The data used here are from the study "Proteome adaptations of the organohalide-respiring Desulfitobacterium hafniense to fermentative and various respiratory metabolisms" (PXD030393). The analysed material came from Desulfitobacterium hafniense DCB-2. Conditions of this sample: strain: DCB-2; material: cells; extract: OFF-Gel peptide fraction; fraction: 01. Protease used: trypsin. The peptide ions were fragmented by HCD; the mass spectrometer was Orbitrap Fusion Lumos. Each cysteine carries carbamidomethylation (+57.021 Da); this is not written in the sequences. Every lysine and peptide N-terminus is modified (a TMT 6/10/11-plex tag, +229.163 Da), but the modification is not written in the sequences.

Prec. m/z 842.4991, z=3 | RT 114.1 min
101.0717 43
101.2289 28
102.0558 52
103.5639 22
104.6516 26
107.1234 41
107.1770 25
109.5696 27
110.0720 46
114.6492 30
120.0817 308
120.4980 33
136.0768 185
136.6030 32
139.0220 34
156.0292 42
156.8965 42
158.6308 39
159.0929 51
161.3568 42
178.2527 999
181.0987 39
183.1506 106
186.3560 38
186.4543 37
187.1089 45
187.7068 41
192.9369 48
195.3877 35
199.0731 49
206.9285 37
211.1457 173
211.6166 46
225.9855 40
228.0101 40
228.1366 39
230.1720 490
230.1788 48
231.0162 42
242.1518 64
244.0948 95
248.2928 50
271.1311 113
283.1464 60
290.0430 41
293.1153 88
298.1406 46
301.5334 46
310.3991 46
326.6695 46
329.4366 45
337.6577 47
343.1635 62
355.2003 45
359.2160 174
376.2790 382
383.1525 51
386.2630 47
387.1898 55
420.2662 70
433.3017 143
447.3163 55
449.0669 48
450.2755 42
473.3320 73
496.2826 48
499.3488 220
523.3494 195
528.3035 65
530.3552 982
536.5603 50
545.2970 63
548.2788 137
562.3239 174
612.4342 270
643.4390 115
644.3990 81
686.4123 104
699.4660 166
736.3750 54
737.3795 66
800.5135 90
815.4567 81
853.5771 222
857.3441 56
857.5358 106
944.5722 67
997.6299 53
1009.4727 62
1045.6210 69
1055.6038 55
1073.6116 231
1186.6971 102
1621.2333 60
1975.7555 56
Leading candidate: VGILSTGSELQDVGSPLLPGK
Conf.: 0.99
Lower-ranked matches: none
PTMs: only the fixed ones | Molecular formula: C107[13C]8H195N25[15N]2O35 | Error: +9.4 ppm | Matched intensity: 42% | Source protein: Molybdopterin molybdenumtransferase (Dhaf_4098, B8FTL5) | Position in protein: 177-197 | Organism: Desulfitobacterium hafniense | Order not shown by the fragments: V1-G2, Q11-V13, G14-S15, P16-L17
Identified fragments: [(376.28, "y1"), (433.30, "y2"), (530.36, "y3"), (643.44, "y4"), (853.58, "y6"), (997.63, "y8"), (386.26, "b2"), (499.35, "b3"), (612.43, "b4"), (699.47, "b5"), (800.51, "b6"), (857.54, "b7"), (944.57, "b8"), (1073.61, "b9"), (1186.70, "b10"), (1055.60, "b9-H2O"), (1045.62, "a9"), (343.16, "int(QDV)"), (355.20, "int(GSPL)"), (387.19, "int(GSEL)"), (101.07, "immonium Q"), (102.06, "immonium E"), (230.17, "whole tag")]